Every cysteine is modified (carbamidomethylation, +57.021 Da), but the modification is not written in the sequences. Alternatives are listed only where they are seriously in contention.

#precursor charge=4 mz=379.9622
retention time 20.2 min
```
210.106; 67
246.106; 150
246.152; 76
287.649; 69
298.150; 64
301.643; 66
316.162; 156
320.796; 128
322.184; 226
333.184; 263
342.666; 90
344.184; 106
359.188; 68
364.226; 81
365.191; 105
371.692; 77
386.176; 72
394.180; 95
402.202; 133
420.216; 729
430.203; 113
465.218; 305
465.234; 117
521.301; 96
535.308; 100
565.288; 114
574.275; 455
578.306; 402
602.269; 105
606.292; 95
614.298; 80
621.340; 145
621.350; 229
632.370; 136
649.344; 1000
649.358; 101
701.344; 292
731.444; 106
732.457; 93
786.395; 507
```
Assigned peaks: 333.184 (y3 +GTR), 420.216 (y4 +S), 632.370 (y6 +VL), 731.444 (y7 +V), 322.184 (b3 +ALH), 578.306 (b6 +AQG), 649.344 (b7 +A), 786.395 (b8 +H), 621.340 (b13++), 316.162 (y3-NH3), 402.202 (y4-H2O), 246.106 (int. SGT), 359.188 (int. LSGT), 365.191 (int. GAHV), 394.180 (int. HAQG)
Putative IDs:
1. ALHAQGAHVVLSGTR (prob. 0.99)
Modified residues: none
Calculated monoisotopic mass: 1515.8270 Da
Bond coverage: 8 of 14
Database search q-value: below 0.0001
Species: Caulobacter vibrioides
Precursor neutral mass: 1515.820 Da
Order not shown by the fragments: A1-H3, A4-G6, V10-L11, T14-R15

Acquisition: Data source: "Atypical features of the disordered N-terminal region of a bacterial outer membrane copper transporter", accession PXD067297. The sample is from Caulobacter vibrioides NA1000. Recorded for this sample: strain: NA1000; medium: PYE. The peptides result from digestion with trypsin. Mass spectrometer: timsTOF Pro.